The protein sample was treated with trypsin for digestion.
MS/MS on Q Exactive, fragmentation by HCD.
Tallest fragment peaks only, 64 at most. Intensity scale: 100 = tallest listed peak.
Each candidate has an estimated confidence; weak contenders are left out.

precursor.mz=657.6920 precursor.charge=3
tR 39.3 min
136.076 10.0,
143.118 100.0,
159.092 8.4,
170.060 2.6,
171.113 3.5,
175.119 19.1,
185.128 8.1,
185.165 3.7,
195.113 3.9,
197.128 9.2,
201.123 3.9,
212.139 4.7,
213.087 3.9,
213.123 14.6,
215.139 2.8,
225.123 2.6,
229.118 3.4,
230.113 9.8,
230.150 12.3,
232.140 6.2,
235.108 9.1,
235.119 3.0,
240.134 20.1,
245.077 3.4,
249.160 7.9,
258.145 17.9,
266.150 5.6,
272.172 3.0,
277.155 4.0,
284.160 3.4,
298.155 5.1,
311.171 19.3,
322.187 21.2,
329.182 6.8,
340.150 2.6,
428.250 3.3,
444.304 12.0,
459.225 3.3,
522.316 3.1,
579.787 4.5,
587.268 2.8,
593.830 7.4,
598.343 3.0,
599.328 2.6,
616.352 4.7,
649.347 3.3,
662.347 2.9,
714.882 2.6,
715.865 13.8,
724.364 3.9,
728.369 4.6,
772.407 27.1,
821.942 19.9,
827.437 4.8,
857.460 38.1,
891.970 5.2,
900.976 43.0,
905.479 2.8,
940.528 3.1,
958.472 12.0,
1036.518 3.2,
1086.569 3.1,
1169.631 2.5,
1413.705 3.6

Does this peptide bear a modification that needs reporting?
Yes - carbamidomethylation on the N-terminus.

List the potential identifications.
(+57.02)-ISAVIDETQLVEGDLRR
Confidence: high, 85%
Not ruled out: none close

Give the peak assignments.
143.118 -> a1, 171.113 -> b1, 175.119 -> y1, 201.123 -> int ID-CO, 229.118 -> int ID, 230.113 -> int TQ, 230.150 -> a2, 240.134 -> b2-H2O, 245.077 -> int DE, 258.145 -> b2, 311.171 -> b3-H2O, 329.182 -> b3, 428.250 -> b4, 444.304 -> y3, 593.830 -> y10^2, 598.343 -> y5-H2O, 599.328 -> y5-NH3, 616.352 -> y5, 649.347 -> y11-H2O^2, 715.865 -> y12^2, 728.369 -> y6-NH3, 772.407 -> y13^2, 821.942 -> y14^2, 827.437 -> y7-NH3, 857.460 -> y15^2, 891.970 -> y16-H2O^2, 900.976 -> y16^2, 940.528 -> y8-NH3, 1169.631 -> y10-NH3, 1413.705 -> y12-NH3